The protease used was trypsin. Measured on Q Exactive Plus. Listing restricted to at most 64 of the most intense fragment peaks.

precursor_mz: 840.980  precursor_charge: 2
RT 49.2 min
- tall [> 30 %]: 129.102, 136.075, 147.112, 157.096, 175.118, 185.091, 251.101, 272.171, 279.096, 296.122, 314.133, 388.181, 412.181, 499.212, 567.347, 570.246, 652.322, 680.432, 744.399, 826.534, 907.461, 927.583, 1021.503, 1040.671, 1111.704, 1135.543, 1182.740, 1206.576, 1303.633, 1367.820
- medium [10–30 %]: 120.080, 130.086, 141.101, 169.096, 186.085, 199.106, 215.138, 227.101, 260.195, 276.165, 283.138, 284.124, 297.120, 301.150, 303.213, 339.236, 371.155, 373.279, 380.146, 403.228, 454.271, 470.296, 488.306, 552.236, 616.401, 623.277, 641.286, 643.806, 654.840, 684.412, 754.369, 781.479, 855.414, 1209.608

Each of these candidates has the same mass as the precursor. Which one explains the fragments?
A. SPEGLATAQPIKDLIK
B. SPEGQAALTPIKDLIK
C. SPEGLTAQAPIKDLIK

B, SPEGQAALTPIKDLIK. The counts of b and y ions that match are 13 for A, 21 for B and 13 for C.

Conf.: secure, 99%
Fragment annotation:
m/z 129.102: y1-18
m/z 130.086: y1-17
m/z 147.112: y1
m/z 157.096: a2
m/z 185.091: b2
m/z 186.085: internal-GQ
m/z 199.106: internal-TP
m/z 215.138: internal-LT
m/z 227.101: internal-PE
m/z 260.195: y2
m/z 284.124: internal-PEG
m/z 296.122: b3-18
m/z 314.133: b3
m/z 339.236: internal-PIK
m/z 371.155: b4
m/z 373.279: y3
m/z 412.181: internal-PEGQ
m/z 470.296: y4-18
m/z 488.306: y4
m/z 499.212: b5
m/z 552.236: b6-18
m/z 567.347: internal-PIKDL
m/z 570.246: b6
m/z 616.401: y5
m/z 623.277: b7-18
m/z 641.286: b7
m/z 654.840: b13^2
m/z 680.432: internal-PIKDLI
m/z 684.412: y13^2
m/z 754.369: b8
m/z 826.534: y7
m/z 855.414: b9
m/z 927.583: y8
m/z 1040.671: y9
m/z 1111.704: y10
m/z 1182.740: y11
m/z 1367.820: y13
Probably mixed in: DYTPANNYNNLLDR/2 at m/z 841.89, with y1 175.118, b2 279.096, b3 380.146, y3 403.228, y6 744.399, y7 907.461, y8 1021.503, y9 1135.543, y10 1206.576, y11 1303.633